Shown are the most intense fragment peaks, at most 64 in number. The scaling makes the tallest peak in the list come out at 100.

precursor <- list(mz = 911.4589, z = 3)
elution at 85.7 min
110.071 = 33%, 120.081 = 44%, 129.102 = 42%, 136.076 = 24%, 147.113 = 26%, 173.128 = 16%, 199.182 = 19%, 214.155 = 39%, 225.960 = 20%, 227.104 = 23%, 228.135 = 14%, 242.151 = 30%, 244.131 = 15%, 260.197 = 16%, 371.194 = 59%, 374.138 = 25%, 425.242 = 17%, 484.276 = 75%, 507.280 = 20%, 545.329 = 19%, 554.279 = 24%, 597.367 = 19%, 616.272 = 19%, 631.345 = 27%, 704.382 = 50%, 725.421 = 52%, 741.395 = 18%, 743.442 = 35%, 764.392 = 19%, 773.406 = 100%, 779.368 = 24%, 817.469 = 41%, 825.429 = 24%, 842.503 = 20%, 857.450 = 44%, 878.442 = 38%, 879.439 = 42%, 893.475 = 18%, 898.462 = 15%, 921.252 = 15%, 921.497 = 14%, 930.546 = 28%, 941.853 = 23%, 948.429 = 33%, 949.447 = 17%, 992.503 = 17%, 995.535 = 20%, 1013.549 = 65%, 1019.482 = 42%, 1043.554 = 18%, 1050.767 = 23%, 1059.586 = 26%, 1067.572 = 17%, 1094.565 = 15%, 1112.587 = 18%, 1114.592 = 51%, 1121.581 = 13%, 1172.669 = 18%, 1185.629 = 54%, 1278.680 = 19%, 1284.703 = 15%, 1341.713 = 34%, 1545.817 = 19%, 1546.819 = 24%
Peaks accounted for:
147.113  y1+ +K
260.197  y2+ +L
704.382  y6+
817.469  y7+ +L
930.546  y8+ +I
1059.586  y9+ +E
1172.669  y10+ +L
1545.817  y13+ +PEM(+15.99)
773.406  y13++
857.450  y15++ +PA
242.151  b2+ +(+57.02)-AL
371.194  b3+ +E
484.276  b4+ +L
631.345  b5+ +F
948.429  b8+ +SDD
1019.482  b9+ +A
129.102  y1-H2O+
764.392  y13-H2O++
214.155  a2+
374.138  int PEM(+15.99)
120.081  imm. F
1546.819  y13+ isotope
Matches:
#1 (+57.02)-ALELFSDDAPAPEM(+15.99)LEILSEDILK [favoured]
Measured neutral mass: 2731.355 Da

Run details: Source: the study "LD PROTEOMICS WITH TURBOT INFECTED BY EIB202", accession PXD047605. Organism: Scophthalmus maximus. Sample details: material: liver lipid droplets; time: 48 hours post-injection; treatment: PBS injection (control). Digestion enzyme: trypsin. Acquired on Q Exactive HF with HCD.